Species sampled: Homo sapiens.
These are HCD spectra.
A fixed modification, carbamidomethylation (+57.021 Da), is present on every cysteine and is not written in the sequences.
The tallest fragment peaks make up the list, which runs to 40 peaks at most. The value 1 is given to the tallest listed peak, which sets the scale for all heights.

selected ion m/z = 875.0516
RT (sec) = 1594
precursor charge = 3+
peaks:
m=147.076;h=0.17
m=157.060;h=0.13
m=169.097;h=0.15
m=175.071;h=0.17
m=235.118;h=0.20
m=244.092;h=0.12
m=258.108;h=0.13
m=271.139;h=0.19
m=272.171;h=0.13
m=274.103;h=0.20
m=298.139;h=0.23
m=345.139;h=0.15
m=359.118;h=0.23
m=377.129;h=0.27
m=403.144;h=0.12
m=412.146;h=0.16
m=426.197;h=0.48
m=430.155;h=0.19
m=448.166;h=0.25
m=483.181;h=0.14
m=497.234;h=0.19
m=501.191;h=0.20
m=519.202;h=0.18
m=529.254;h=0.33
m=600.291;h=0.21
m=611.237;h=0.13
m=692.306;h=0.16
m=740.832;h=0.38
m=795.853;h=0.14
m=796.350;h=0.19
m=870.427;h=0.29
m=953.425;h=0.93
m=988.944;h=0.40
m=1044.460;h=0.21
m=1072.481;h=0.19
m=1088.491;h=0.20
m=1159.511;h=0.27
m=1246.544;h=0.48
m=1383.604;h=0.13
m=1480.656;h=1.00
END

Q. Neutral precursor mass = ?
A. Neutral mass: 2622.133 Da; formula: (m/z − 1.00728) × 3.

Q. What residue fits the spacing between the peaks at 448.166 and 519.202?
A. The residue mass of alanine (A) is 71.037, which matches the gap of 71.036.

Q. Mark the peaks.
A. a2 = 147.076; b2-H2O = 157.060; internal-AP = 169.097; b2 = 175.071; internal-PH = 235.118; b3-H2O = 244.092; internal-EQ = 258.108; internal-AAQ = 271.139; y2 = 272.171; internal-SDA = 274.103; internal-PAE = 298.139; internal-SDAA = 345.139; b4-H2O = 359.118; b4 = 377.129; internal-PAEQ = 426.197; b5-H2O = 430.155; b5 = 448.166; b6-H2O = 501.191; b6 = 519.202; y4 = 529.254; y5 = 600.291; internal-PHSSSD = 611.237; y13++ = 692.306; y14++ = 740.832; y15-H2O++ = 795.853; y15-NH3++ = 796.350; y8 = 870.427; y18++ = 953.425; y19++ = 988.944; y20-NH3++ = 1044.460; y10 = 1072.481; y21++ = 1088.491; y11 = 1159.511; y12 = 1246.544; y13 = 1383.604; y14 = 1480.656

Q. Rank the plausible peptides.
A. SSSDAAQAPAEQPHSSSDAAQAPCPR
Probability correct: 99%
Not ruled out: none

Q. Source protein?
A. DNA-3-methyladenine glycosylase (MPG, P29372), residues 33 to 58.

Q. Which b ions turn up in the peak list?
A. b2, b4, b5 and b6.